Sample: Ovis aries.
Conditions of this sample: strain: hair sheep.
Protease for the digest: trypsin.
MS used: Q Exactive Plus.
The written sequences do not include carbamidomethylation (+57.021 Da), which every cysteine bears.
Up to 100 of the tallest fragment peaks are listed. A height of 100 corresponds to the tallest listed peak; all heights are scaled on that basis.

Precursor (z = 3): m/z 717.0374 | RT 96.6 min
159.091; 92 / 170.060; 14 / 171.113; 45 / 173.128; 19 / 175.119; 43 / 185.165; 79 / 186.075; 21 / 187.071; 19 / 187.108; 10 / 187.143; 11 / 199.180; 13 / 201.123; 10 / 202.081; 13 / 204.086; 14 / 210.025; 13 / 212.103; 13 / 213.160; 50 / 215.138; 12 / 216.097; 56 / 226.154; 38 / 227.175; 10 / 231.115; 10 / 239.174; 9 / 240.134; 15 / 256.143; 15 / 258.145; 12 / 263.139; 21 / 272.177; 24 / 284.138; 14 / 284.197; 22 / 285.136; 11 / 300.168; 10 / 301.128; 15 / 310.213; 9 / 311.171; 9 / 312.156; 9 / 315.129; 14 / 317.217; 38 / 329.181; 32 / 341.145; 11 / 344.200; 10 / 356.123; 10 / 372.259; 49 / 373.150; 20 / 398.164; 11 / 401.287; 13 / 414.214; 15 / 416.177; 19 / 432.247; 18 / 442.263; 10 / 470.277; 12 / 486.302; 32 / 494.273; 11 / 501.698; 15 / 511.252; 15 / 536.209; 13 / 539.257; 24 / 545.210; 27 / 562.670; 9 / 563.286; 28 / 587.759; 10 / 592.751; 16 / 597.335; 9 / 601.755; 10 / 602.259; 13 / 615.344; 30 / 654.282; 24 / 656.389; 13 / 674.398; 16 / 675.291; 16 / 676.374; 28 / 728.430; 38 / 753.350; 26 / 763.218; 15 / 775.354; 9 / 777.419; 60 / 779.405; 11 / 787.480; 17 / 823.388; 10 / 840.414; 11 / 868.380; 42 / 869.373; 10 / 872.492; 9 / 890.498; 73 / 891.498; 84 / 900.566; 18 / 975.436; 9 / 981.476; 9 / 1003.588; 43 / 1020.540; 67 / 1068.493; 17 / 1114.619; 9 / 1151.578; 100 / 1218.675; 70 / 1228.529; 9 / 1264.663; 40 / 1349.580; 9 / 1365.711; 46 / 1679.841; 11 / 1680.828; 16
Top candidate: GIIWGEQTLMEYLENPKK
Probability: 99%
Matched intensity: 33% | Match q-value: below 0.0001 | Protein: Uncharacterized protein (JEQ12_009481, A0A6P7DPN1) | Position in protein: 57-74 | Residues whose order the peaks leave open: G1-I2, G5-Q7, P16-K18
Marked peaks: y3 (372.26) | y4 (486.30) | y5 (615.34) | y6 (728.43) | y7 (891.50) | y8 (1020.54) | y9 (1151.58) | y10 (1264.66) | y11 (1365.71) | y14 (1679.84) | y14^2+ (840.41) | b2 (171.11) | b3 (284.20) | b4 (470.28) | y5-18 (597.34) | y16-17^2+ (981.48) | int(GEQ) (315.13) | int(ENP) (341.15) | int(WGE) (373.15) | int(GEQT) (416.18) | Imm-W (159.09)